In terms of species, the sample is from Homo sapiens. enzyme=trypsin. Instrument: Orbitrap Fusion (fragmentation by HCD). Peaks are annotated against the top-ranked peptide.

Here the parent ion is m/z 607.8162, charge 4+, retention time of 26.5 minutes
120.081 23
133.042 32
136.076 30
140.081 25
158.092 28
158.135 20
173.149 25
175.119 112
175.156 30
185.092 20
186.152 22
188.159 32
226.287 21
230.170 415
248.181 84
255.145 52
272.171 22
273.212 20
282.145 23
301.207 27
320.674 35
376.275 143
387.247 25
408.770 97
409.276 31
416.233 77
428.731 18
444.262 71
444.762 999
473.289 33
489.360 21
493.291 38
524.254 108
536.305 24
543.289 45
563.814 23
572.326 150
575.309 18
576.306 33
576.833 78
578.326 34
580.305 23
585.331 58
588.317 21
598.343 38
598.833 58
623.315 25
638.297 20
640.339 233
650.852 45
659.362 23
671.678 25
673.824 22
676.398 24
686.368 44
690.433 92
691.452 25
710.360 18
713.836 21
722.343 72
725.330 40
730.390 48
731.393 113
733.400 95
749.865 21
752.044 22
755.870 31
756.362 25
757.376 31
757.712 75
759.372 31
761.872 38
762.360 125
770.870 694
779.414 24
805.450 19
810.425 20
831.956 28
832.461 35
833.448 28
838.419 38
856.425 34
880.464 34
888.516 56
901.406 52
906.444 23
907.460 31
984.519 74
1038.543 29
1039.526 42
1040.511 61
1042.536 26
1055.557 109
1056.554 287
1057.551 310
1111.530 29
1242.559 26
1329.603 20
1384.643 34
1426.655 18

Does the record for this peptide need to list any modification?
Yes, the peptide has a TMT 6/10/11-plex tag on the N-terminus, a TMT 6/10/11-plex tag on K3 and carbamidomethylation on C10.

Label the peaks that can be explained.
y1 +R at 175.119 | y2 +P at 272.171 | y5 +PSS at 543.289 | y6 +P at 640.339 | y6²⁺ at 320.674 | y12²⁺ at 673.824 | y13²⁺ +P at 722.343 | y14²⁺ +P at 770.870 | y16³⁺ +K[TMT6plex]D at 671.678 | b1 +[TMT6plex]-A at 301.207 | b2 +D at 416.233 | b3²⁺ +K[TMT6plex] at 387.247 | b4 +D at 888.516 | b4²⁺ at 444.762 | b5²⁺ +P at 493.291 | b7²⁺ +PS at 585.331 | b8²⁺ +M at 650.852 | b9²⁺ +A at 686.368 | b17³⁺ at 752.044 | y1-NH3 at 158.092 | y2-NH3 at 255.145 | y6-NH3 at 623.315 | y7-NH3 at 779.414 | y8-NH3 at 880.464 | y10-NH3 at 1111.530 | y11-NH3 at 1242.559 | y12-NH3 at 1329.603 | y13-NH3 at 1426.655 | y13-NH3²⁺ at 713.836 | y14-H2O²⁺ at 761.872 | y14-NH3²⁺ at 762.360 | b10-H2O²⁺ at 757.376 | a1 at 273.212 | int(PS) at 185.092 | int(PPS) at 282.145 | int(DK[TMT6plex]) at 473.289 | int(DK[TMT6plex]D) at 588.317 | imm C(cam) at 133.042 | tag ion at 230.170

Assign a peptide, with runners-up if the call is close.
[TMT6plex]-ADK[TMT6plex]DPPSMAC[Carbamidomethyl]TRPPSSPR (confident)